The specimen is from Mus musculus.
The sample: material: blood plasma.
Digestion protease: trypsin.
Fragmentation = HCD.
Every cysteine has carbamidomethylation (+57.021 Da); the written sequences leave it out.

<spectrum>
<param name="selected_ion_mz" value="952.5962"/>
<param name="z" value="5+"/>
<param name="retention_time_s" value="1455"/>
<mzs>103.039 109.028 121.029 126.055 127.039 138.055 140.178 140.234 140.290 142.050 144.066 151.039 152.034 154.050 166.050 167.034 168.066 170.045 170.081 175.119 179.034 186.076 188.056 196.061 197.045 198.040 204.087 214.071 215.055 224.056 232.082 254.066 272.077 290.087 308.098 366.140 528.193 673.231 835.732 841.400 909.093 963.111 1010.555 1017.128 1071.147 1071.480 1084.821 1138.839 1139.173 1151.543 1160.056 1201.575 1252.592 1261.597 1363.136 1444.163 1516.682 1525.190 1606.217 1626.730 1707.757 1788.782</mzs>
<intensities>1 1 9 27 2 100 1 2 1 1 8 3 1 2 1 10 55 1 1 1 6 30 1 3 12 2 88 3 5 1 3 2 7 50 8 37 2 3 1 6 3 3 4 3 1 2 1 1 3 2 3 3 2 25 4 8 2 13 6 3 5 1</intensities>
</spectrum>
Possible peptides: not identified
Neutral mass: 4757.945 Da